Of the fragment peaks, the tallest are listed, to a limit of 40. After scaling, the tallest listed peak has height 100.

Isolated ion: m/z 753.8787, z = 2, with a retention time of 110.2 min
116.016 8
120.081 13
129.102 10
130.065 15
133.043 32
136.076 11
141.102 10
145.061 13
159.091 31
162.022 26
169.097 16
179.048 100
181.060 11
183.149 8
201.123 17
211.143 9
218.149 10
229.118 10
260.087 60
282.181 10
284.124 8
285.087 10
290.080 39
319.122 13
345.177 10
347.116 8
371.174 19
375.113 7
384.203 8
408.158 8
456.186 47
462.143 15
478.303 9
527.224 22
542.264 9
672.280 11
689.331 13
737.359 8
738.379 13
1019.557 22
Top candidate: SGN[Deamidated]IDPAIMEFIAK
Estimated confidence: high, 85%
Competing matches: other (very low, 15%)
Modifications: deamidation on N3
Error: -0.5 ppm
Explained intensity: 30%
Bonds covered: 6 of 13
Order not shown by the fragments: S1-G2, I4-D5, P6-I8, M9-E10, F11-I12, A13-K14
Fragment annotation:
Imm-F 120.081
y1-18 129.102
b2 145.061
y2-17 201.123
y2 218.149
b3 260.087
internal PAI 282.181
internal DPA 284.124
internal MEF 408.158
y4 478.303
internal PAIME 542.264
internal PAIMEF 689.331
y6 738.379
y9 1019.557

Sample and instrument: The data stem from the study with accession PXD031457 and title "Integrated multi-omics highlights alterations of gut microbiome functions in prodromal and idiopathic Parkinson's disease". Protein cleavage by trypsin. The mass spectrometer used for acquisition was Q Exactive HF.